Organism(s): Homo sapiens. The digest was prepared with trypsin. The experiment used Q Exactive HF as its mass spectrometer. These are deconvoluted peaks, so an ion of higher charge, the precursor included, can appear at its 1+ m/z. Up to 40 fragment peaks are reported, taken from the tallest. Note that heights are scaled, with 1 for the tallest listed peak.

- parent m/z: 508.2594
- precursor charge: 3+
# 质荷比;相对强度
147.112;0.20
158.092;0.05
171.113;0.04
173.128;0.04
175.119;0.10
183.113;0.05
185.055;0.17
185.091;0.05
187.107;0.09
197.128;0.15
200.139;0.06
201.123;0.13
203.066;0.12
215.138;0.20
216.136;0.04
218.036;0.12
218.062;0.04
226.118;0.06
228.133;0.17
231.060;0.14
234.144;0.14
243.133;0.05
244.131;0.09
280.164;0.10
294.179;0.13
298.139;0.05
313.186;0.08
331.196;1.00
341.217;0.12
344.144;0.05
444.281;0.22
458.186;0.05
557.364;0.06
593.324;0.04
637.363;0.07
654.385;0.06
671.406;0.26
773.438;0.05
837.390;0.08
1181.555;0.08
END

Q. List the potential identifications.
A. EIVTDKEDALDFK
Estimated probability: 99%
Other contenders: n/a

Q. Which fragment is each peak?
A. 147.112 = y1, 294.179 = y2, 593.324 = y5, 837.390 = y7, 1181.555 = y10, 243.133 = b2, 215.138 = a2